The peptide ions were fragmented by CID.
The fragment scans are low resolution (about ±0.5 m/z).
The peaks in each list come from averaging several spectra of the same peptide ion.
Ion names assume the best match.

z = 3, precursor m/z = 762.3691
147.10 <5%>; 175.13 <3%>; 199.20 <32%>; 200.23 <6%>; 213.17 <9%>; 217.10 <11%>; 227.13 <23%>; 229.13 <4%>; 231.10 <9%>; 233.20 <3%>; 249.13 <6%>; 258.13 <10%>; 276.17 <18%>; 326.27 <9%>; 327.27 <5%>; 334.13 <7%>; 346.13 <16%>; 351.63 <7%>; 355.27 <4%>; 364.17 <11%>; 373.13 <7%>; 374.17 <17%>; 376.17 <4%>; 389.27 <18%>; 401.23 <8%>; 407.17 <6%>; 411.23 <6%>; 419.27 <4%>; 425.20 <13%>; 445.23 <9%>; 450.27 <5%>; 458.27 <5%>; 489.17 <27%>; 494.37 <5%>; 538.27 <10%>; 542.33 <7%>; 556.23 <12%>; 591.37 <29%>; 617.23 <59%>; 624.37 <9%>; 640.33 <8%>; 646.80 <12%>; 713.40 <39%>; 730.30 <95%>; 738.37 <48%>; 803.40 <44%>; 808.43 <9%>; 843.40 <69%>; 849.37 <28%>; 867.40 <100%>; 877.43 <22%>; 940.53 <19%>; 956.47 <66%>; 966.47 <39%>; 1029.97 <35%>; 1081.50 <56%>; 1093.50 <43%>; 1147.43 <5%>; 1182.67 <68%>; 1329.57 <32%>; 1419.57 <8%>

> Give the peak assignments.
147.10 is y(1); 276.17 is y(2); 389.27 is y(3); 591.37 is y(5); 738.37 is y(6); 867.40 is y(7); 966.47 is y(8); 1081.50 is y(9); 1182.67 is y(10); 1329.57 is y(11); 1029.97 is y(17)++; 227.13 is b(2); 956.47 is b(8); 258.13 is y(2)-H2O; 849.37 is y(7)-H2O; 199.20 is a(2); 425.20 is a(4) or y(7)-H2O++; 843.40 is b(7) or y(14)++

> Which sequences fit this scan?
LIPEM(+15.99)DQIFTDVEM(+15.99)TTLEK
Estimated probability: 99%